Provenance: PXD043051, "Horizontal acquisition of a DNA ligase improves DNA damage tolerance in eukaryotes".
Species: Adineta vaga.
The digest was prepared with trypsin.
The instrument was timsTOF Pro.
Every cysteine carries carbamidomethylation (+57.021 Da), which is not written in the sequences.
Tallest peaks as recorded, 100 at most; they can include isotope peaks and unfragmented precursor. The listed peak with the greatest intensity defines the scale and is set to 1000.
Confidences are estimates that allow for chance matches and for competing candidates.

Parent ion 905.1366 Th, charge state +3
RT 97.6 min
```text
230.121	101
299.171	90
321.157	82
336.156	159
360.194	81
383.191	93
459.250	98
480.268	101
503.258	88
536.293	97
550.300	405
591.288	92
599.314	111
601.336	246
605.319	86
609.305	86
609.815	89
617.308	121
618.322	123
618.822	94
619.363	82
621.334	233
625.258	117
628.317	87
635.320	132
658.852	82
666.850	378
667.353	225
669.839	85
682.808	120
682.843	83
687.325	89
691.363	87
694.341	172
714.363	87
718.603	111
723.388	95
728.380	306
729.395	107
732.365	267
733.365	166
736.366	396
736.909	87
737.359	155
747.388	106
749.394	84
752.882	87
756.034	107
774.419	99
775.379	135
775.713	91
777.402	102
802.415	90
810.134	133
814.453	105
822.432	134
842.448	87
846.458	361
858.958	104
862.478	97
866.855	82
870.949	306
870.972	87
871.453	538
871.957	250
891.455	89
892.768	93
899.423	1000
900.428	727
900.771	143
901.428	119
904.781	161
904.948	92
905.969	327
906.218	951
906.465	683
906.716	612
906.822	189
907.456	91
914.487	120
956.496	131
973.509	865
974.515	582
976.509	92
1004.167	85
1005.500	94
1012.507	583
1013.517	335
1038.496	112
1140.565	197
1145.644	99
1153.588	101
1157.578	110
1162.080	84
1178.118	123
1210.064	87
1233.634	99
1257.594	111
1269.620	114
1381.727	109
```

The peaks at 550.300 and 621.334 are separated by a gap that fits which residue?
Peak-to-peak difference 71.034; matches alanine (A), residue mass 71.037.

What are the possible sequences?
FVQQTQLQPYVIQQIYDAFIDR
Probability: 0.99

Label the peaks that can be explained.
899.423 y7
973.509 b8
900.428 y7 iso1
1012.507 y8
974.515 b8 iso1
871.453 y14^2 iso1
550.300 y4
736.366 y6
1013.517 y8 iso1
870.949 y14^2
732.365 b6
871.957 y14^2 iso2
601.336 internal PYVIQ
621.334 y5
1140.565 y9
733.365 b6 iso1
822.432 y13^2
956.496 b8-NH3
901.428 y7 iso2
1381.727 y11
729.395 internal PYVIQQ
1233.634 b10
503.258 b4
691.363 y11^2
714.363 b6-H2O
682.843 y11-NH3^2
360.194 internal PYV

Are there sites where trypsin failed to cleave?
The peptide contains none.

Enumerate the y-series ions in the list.
y4, y5, y6, y7, y8, y9, y11, y13 and y14.

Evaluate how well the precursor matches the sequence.
The mass error is -1.2 ppm, as the calculated m/z is 905.1377.